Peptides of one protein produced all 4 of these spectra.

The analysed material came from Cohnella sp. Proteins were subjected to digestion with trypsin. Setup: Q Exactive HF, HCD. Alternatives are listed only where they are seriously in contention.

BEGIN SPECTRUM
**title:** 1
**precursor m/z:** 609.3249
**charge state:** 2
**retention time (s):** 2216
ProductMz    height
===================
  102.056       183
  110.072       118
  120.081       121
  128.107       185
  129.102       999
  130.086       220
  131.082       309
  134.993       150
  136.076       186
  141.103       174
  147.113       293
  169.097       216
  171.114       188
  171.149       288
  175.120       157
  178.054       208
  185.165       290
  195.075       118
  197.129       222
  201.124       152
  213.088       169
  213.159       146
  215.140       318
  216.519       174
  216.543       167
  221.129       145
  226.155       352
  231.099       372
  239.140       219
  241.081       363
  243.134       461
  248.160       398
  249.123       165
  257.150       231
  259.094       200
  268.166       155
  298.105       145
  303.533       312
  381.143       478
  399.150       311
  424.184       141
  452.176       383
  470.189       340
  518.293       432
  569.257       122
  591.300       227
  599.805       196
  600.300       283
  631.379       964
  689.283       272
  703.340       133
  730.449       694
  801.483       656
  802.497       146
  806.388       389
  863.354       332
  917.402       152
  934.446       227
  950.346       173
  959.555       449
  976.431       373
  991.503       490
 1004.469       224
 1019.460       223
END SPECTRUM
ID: EEGTAVINGVTK 0.99
Assigned peaks:
y1 147.113
y2 248.160
y5 518.293
y6 631.379
y7 730.449
y8 801.483
y10 959.555
b2 259.094
y1-H2O 129.102
y1-NH3 130.086
b2-H2O 241.081
b3-H2O 298.105
b4-H2O 399.150
b5-H2O 470.189
b6-H2O 569.257
a1 102.056
a2 231.099

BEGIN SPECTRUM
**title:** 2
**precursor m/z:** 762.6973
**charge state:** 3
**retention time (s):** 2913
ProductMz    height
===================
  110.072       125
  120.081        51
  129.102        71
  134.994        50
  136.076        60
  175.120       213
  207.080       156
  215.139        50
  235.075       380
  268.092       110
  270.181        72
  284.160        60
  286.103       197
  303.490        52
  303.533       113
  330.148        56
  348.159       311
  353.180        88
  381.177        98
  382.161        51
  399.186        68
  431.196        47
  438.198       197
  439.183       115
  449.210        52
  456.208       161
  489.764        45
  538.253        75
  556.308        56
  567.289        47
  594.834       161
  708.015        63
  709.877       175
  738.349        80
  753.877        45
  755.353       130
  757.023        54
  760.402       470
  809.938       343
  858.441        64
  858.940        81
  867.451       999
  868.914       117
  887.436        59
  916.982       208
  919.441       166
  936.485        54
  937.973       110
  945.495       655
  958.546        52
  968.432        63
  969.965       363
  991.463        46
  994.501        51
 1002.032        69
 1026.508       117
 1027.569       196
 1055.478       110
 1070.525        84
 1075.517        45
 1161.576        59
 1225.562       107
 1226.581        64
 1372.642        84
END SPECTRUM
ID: M[+15.9949]SLTTGAVHFGLSTESDM[+15.9949]ITR 0.99
Assigned peaks:
y1 175.120
y6 738.349
y8 968.432
y9 1055.478
y11 1225.562
y12 1372.642
y13++ 755.353
y16++ 868.914
y17++ 919.441
y18++ 969.965
y19++ 1026.508
b2 235.075
b3 348.159
b4 449.210
y9-CH4SO 991.463
y11-CH4SO 1161.576
y18-CH4SO++ 937.973
b3-CH4SO 284.160
b3-H2O 330.148
b4-H2O 431.196
a2 207.080
p-NH3+++ 757.023
imm(H) 110.072
imm(F) 120.081

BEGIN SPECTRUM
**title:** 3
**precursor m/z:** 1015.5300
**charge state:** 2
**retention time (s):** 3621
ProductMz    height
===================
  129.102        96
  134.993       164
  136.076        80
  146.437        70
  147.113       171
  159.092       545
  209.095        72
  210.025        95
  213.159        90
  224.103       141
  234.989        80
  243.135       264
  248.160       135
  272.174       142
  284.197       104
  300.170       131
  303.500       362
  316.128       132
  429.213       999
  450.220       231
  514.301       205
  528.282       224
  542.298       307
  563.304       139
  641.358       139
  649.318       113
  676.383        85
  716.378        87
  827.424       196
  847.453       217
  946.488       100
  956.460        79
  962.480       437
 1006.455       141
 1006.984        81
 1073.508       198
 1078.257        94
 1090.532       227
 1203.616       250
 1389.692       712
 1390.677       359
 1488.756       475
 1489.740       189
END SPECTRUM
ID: IEWIVGELQDGNILSDTK 0.99
Assigned peaks:
y1 147.113
y2 248.160
y4 450.220
y5 563.304
y6 676.383
y8 847.453
y9 962.480
y10 1090.532
y11 1203.616
y13 1389.692
y14 1488.756
b2 243.135
b3 429.213
b4 542.298
b5 641.358
b7 827.424
y1-H2O 129.102
y10-NH3 1073.508
a4 514.301
internal-IV 213.159
internal-WI-CO 272.174
internal-WI 300.170
internal-EW 316.128
internal-EWIV 528.282
imm(W) 159.092

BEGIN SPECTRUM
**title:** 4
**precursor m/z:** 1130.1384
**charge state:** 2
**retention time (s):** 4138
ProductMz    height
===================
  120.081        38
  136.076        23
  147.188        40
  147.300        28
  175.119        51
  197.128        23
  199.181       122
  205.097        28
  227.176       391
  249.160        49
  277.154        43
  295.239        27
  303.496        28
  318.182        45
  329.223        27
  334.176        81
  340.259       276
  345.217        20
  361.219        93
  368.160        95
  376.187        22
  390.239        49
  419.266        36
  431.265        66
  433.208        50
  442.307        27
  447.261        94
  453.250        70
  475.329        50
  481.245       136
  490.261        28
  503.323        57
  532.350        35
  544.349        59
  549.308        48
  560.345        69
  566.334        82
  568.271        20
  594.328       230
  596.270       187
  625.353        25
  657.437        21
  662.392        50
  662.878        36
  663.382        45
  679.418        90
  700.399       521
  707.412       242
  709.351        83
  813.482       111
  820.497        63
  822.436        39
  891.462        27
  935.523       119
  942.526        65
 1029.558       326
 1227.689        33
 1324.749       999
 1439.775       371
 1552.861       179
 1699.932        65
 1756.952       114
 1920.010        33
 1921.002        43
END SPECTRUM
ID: LIIYGFLDPVVSEIPLESVR 0.99
Assigned peaks:
y1 175.119
y3 361.219
y4 490.261
y6 700.399
y7 813.482
y8 942.526
y9 1029.558
y11 1227.689
y12 1324.749
y12++ 662.878
y13 1439.775
y14 1552.861
y15 1699.932
y16 1756.952
y17 1920.010
b2 227.176
b3 340.259
b4 503.323
b5 560.345
b6 707.412
b7 820.497
b8 935.523
a2 199.181
a4 475.329
a5 532.350
a6 679.418
internal-PV 197.128
internal-GF 205.097
internal-IY-CO 249.160
internal-IY 277.154
internal-GFL 318.182
internal-IYG 334.176
internal-YGF 368.160
internal-FLD 376.187
internal-IIY 390.239
internal-GFLD 433.208
internal-IIYG 447.261
internal-IYGF 481.245
internal-PVVSEI 625.353
imm(F) 120.081
imm(Y) 136.076
y12++ isotope 663.382
y17 isotope 1921.002

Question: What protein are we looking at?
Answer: Fe-S cluster assembly protein SufD (sufD, A0ABT6TEN9, Cohnella hashimotonis).

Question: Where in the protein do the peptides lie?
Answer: IEWIVGELQDGNILSDTK (254-271), MSLTTGAVHFGLSTESDMITR (295-315), EEGTAVINGVTK (320-331), LIIYGFLDPVVSEIPLESVR (401-420).

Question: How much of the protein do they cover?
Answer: 71/432 residues (16%).